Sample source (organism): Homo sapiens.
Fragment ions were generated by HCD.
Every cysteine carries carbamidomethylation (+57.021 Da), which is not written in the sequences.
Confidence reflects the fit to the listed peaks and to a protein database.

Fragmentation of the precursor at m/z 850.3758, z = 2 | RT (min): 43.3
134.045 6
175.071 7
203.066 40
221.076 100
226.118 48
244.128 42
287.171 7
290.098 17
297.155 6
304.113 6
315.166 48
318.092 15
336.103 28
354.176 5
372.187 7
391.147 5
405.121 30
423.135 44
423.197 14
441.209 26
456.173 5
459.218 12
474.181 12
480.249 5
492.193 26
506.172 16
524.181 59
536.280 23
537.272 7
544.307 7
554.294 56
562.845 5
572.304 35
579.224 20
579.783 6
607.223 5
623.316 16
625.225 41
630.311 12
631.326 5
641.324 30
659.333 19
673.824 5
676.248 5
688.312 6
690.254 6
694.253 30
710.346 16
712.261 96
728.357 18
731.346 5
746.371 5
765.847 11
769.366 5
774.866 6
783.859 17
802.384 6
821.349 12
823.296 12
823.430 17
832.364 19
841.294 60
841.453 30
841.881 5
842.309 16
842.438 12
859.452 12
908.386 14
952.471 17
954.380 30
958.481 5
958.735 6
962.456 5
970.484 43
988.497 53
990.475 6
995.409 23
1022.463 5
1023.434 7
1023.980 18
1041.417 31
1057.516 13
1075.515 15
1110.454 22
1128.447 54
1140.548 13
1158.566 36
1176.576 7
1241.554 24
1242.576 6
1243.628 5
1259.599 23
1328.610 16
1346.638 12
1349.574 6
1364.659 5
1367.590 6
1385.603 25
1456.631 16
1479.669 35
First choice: GSVAGSLSSLESTTSDSD, 99%
Monoisotopic mass: 1698.7432 Da | Observed mass: 1698.737 Da
Fragment annotation:
m/z 221.076: y2+
m/z 712.261: y7+
m/z 841.294: y8+
m/z 524.181: y5+
m/z 554.294: b7-H2O+
m/z 1128.447: y11+
m/z 988.497: b11+
m/z 226.118: b3-H2O+
m/z 315.166: b4+
m/z 423.135: y4+
m/z 970.484: b11-H2O+
m/z 244.128: b3+
m/z 625.225: y6+
m/z 203.066: y2-H2O+
m/z 1158.566: b13-H2O+
m/z 1479.669: b16+
m/z 572.304: b7+
m/z 1041.417: y10+
m/z 954.380: y9+
m/z 405.121: y4-H2O+
m/z 694.253: y7-H2O+
m/z 641.324: b8-H2O+
m/z 841.453: b10-H2O+
m/z 336.103: y3+
m/z 441.209: b6-H2O+
m/z 1385.603: y14+
m/z 1241.554: y12+
m/z 1259.599: b14-H2O+
m/z 1110.454: y11-H2O+
m/z 659.333: b8+
m/z 728.357: b9-H2O+
m/z 290.098: SDS internal
m/z 506.172: y5-H2O+
m/z 1456.631: y15+
m/z 318.092: y3-H2O+
m/z 1075.515: b12+
m/z 1057.516: b12-H2O+
m/z 859.452: b10+
m/z 823.296: y8-H2O+
m/z 1346.638: b15-H2O+
m/z 459.218: b6+
m/z 287.171: a4+
m/z 544.307: a7+
m/z 1176.576: b13+
m/z 372.187: b5+
m/z 175.071: SS internal
m/z 1367.590: y14-H2O+
m/z 134.045: y1+
m/z 304.113: TSD internal
m/z 297.155: b4-H2O+
m/z 354.176: b5-H2O+
m/z 746.371: b9+
m/z 1364.659: b15+
m/z 607.223: y6-H2O+
m/z 391.147: TSDS internal